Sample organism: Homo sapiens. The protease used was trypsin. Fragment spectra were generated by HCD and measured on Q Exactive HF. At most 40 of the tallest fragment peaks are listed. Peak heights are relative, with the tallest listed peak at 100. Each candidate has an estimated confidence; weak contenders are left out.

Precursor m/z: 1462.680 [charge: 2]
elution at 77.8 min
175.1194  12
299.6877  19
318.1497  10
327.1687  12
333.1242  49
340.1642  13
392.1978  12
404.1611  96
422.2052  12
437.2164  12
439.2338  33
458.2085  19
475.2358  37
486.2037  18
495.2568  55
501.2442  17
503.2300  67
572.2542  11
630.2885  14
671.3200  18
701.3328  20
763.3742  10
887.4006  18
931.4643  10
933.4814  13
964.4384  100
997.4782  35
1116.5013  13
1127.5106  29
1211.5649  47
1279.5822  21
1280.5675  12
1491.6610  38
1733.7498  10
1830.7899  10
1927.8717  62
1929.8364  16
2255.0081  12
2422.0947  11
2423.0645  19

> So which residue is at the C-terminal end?
Residue: arginine (R).

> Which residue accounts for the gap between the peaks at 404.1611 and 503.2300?
A gap of 99.0689 fits valine (V), residue mass 99.0684.

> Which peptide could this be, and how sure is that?
M[+15.9949]GQAVPAPTGAPPGGQPDYSAAWAEYYR (0.99)

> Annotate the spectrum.
y17++ at 964.4384 | b4 at 404.1611 | b5 at 503.2300 | y17 at 1927.8717 | internal PAPTGA at 495.2568 | b3 at 333.1242 | y23++ at 1211.5649 | y12 at 1491.6610 | a5 at 475.2358 | b11 at 997.4782 | b5-CH4SO at 439.2338 | y21++ at 1127.5106 | y10 at 1279.5822 | y5 at 701.3328 | b5-NH3 at 486.2037 | b7 at 671.3200 | y6 at 887.4006 | y3 at 501.2442 | y4 at 630.2885 | b11-CH4SO at 933.4814 | b4-CH4SO at 340.1642 | y9 at 1116.5013 | internal APTG at 327.1687 | internal PPGGQ at 437.2164 | y1 at 175.1194 | y23 at 2422.0947 | y16 at 1830.7899 | y15 at 1733.7498

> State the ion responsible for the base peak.
m/z 964.4384 represents y17++, namely the last 17 residues (PPGGQPDYSAAWAEYYR), charge 2+.

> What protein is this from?
Far upstream element-binding protein 1 (FUBP1, Q96AE4), residues 593 to 620.

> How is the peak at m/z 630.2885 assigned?
mz=630.2885; ion=y4; description=the last 4 residues (EYYR), charge 1+